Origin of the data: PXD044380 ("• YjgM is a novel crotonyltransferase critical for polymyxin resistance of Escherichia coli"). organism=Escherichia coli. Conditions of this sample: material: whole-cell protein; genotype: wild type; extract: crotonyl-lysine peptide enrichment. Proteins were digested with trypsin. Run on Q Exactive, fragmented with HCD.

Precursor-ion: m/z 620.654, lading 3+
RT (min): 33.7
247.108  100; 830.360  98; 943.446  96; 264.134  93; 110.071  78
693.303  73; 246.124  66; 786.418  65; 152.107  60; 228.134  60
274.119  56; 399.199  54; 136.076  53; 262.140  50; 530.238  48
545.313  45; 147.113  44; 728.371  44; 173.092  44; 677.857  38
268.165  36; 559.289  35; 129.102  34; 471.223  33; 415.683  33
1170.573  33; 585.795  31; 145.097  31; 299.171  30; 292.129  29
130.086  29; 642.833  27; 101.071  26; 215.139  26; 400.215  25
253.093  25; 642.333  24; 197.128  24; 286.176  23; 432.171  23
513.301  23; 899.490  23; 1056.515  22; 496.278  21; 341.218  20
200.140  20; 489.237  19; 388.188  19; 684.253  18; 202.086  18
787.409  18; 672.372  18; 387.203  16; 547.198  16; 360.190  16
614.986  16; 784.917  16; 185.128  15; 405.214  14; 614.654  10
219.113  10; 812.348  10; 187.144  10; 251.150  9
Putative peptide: QYITALNIIHYMHDK
How sure: confident, 99%
Competing matches: none
Theoretical neutral mass: 1858.9400 Da | Explained intensity: 78% | Cleavages seen: 12 of 14 | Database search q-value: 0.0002 | Protein: Formate acetyltransferase 1 (pflB, P09373) | Species: Escherichia coli | Observed mass: 1858.940 Da
Fragment annotation:
y6	830.360
y7	943.446
a2	264.134
imm. H	110.071
y5	693.303
b7-H2O	786.418
LN internal	228.134
b2-H2O	274.119
y3	399.199
imm. Y	136.076
y2	262.140
y4	530.238
y1	147.113
y12++	728.371
TA internal	173.092
y11++	677.857
ITA-H2O internal	268.165
b5-H2O	559.289
y1-H2O	129.102
y6++	415.683
y9	1170.573
y9++	585.795
TA-CO internal	145.097
ALN internal	299.171
b2	292.129
y1-NH3	130.086
y10++ iso1	642.833
a1	101.071
IT internal	215.139
HD internal	253.093
y10++	642.333
IT-H2O internal	197.128
ITA internal	286.176
HYM internal	432.171
LNI internal	341.218
LN-CO internal	200.140
b4-NH3	489.237
b3-NH3	388.188
b6-H2O	672.372
b3-H2O	387.203
YMHD internal	547.198
precursor-H2O+++ iso1	614.986
y13++	784.917
AL internal	185.128
b3	405.214
precursor-H2O+++	614.654
y6-H2O	812.348
IT-CO internal	187.144
IH internal	251.150